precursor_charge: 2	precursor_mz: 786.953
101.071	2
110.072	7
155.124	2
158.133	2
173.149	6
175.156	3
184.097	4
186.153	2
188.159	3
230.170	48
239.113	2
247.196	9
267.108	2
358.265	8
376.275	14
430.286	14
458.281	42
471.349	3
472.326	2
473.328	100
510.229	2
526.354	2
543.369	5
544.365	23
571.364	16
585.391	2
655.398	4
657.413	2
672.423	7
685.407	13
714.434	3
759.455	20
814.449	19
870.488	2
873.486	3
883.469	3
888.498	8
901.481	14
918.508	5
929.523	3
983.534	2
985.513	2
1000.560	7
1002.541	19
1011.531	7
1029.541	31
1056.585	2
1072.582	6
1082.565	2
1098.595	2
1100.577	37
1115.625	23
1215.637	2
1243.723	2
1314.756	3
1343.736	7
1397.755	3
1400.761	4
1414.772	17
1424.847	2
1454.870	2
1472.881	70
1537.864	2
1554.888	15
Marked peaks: 101.07: Q immonium, 230.17: cleaved tag, 358.27: y1-H2O, 376.28: y1, 430.29: a1, 458.28: b1, 473.33: y2, 526.35: y3-H2O, 543.37: a2, 544.37: y3, 571.36: b2, 655.40: y4-NH3, 657.41: a3, 672.42: y4, 685.41: b3, 759.46: y5, 814.45: b4, 870.49: y6-H2O, 873.49: a5, 883.47: b5-H2O, 888.50: y6, 901.48: b5, 985.51: y7-NH3, 1002.54: y7, 1011.53: b6-H2O, 1029.54: b6, 1072.58: a7, 1082.57: b7-H2O, 1098.60: y8-NH3, 1100.58: b7, 1115.63: y8
Rank 1: [+229.1629]-K[+100.0160]LNESQAPK[+229.1629]
Est. probability: 90%

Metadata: The analysed material came from Staphylococcus aureus. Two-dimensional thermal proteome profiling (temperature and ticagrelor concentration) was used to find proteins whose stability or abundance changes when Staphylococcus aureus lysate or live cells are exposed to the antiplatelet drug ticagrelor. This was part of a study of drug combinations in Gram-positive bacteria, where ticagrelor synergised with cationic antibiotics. Experimental condition: tmt mix: ticagrelor doses and temperatures (2D thermal proteome profiling). The protease here was trypsin. MS used: Q Exactive.